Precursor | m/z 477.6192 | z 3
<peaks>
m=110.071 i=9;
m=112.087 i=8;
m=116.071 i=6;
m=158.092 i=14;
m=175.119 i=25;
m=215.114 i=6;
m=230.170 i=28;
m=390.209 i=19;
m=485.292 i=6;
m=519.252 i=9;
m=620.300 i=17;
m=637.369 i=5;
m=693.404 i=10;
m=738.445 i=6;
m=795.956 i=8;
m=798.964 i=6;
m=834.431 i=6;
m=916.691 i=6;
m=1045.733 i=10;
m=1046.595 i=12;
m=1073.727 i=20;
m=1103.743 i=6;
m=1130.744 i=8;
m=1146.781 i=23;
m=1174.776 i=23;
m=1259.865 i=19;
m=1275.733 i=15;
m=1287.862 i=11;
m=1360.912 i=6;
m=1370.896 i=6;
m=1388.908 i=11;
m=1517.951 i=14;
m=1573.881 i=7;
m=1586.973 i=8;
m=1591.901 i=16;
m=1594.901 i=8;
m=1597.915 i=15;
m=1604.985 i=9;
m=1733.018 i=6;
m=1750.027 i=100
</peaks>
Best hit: [TMT6plex]-APSPRPGPGPLR, 90%
Modifications: a TMT 6/10/11-plex tag on the N-terminus; Calculated monoisotopic mass: 1429.8357 Da; Error: +0.1 ppm; Explained intensity: 20%; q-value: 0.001; Source protein: RelA-associated inhibitor (PPP1R13L, Q8WUF5); Neutral mass: 1429.836 Da
Assignments:
y1 175.12
y7 693.40
b3 485.29
b5 738.45
b9 1046.60
y1-NH3 158.09
imm(R-NH3) 112.09
whole tag 230.17

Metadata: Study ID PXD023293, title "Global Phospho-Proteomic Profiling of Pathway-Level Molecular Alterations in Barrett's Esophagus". The sample was sourced from Homo sapiens. The peptides result from digestion with trypsin. The instrument used was Q Exactive HF-X. Fragment peaks have been charge-reduced to 1+ wherever their charge could be determined.